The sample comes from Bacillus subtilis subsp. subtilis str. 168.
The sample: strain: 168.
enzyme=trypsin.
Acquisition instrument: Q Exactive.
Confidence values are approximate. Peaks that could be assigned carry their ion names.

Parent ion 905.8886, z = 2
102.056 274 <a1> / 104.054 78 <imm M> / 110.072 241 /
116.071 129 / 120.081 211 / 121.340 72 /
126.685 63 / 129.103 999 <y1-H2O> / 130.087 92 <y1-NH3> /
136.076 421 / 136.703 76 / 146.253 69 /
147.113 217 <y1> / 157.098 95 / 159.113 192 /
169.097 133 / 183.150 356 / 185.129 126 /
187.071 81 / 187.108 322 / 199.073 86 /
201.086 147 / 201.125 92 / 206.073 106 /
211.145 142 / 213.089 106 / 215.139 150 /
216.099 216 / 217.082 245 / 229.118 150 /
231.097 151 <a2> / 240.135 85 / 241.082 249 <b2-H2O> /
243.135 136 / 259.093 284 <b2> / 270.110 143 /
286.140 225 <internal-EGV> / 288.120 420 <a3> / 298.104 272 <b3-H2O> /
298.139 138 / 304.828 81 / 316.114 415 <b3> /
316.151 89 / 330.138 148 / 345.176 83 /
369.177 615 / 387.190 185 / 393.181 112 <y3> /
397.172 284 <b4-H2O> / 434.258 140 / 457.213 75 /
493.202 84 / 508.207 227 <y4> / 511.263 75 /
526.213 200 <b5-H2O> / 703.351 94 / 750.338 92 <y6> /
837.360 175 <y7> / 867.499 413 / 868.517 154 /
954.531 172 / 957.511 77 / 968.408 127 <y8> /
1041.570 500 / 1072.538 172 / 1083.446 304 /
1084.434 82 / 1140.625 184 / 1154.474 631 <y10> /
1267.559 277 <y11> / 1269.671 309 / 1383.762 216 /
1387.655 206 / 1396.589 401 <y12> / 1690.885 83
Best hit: EEGVELADMSLEDMDK
Est. probability: 99%
Chemical formula: C73H119N17O32S2
Calculated monoisotopic mass: 1809.7648 Da
Mass error: -1.2 ppm
Intensity explained: 41%
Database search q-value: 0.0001
Taxon: Bacillus subtilis
Measured neutral mass: 1809.763 Da